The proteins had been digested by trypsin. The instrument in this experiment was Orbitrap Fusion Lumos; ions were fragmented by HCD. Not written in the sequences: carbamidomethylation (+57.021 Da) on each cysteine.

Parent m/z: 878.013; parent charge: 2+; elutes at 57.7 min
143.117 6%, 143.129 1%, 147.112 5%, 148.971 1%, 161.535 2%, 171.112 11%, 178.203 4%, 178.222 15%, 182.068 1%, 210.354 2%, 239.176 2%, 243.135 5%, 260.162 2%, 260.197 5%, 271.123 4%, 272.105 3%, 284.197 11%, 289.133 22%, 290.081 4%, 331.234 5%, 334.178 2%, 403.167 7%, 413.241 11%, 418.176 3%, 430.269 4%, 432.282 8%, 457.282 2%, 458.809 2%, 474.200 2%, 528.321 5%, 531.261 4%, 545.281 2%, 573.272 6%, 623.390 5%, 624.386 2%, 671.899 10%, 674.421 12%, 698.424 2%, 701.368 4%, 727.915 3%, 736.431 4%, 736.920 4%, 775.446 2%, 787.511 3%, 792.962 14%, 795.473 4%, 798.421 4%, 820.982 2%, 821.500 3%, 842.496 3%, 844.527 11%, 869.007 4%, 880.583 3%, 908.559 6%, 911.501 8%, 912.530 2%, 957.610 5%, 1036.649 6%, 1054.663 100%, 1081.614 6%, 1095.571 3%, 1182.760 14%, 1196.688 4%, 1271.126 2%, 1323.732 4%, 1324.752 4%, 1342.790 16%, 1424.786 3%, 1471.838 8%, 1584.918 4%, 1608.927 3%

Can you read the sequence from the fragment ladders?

The precursor, m/z 878.013 with charge state 2+, has neutral mass 1754.011 Da.

Starting from water plus a proton (19.018), the y series reads from the C-terminus:
y1 147.112: +128.094 = K
y2 260.197: +113.085 = L/I
y3 331.234: +71.037 = A
y4 432.282: +101.048 = T
y 674.421: +242.139 = a gap consistent with E + L/I, or K + N
y 787.511: +113.090 = L/I
y 844.527: +57.016 = G
y 957.610: +113.083 = L/I
y 1054.663: +97.053 = P
y 1182.760: +128.097 = K
y 1342.790: +160.030 = C(+57.02)
y 1471.838: +129.048 = E
y 1584.918: +113.080 = L/I
Difference between MH+ and the last y ion: 170.10 = a gap consistent with A + V, or G + L/I

b ladder as read from the N-terminus, with a proton (1.007) as the base:
b2 171.112: +170.105 = a gap consistent with A + V, or G + L/I
b3 284.197: +113.085 = L/I
b4 413.241: +129.044 = E
b5 573.272: +160.031 = C(+57.02)
b6 701.368: +128.096 = K
b7 798.421: +97.053 = P
b8 911.501: +113.080 = L/I
b10 1081.614: +170.113 = a gap consistent with A + V, or G + L/I
b 1424.786: +343.172 = a gap, left open
b 1608.927: +184.141 = a gap consistent with A + L/I
From the final b ion to the whole peptide (MH+ minus water): 128.08 = K

Reading, N- to C-terminus: [gap 170.105]LECKPLGL[gap 242.139]TALK (unresolved stretches are given as masses). L = Leu or Ile.

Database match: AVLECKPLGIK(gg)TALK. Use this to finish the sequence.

170.105: AV, 170.106 by calculation
242.139: K(gg), 242.138 by calculation
Peptide mass: 1754.012 Da (calculated).

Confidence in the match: near certain
Peak assignments: 147.112 [y1]; 260.197 [y2]; 331.234 [y3]; 432.282 [y4]; 674.421 [y5]; 787.511 [y6]; 844.527 [y7]; 957.610 [y8]; 1054.663 [y9]; 1182.760 [y10]; 1342.790 [y11]; 671.899 [y11 2+]; 1471.838 [y12]; 1584.918 [y13]; 792.962 [y13 2+]; 842.496 [y14 2+]; 171.112 [b2]; 284.197 [b3]; 413.241 [b4]; 573.272 [b5]; 701.368 [b6]; 798.421 [b7]; 911.501 [b8]; 1081.614 [b10]; 1424.786 [b12]; 1608.927 [b14]; 1036.649 [y9-H2O]; 727.915 [y12-NH3 2+]; 143.117 [a2]; 869.007 [precursor-H2O 2+]; 243.135 [int. LE]; 289.133 [int. CK]; 290.081 [int. EC]; 403.167 [int. LEC]; 418.176 [int. ECK]; 531.261 [int. LECK]; 623.390 [int. PLGIK(gg)]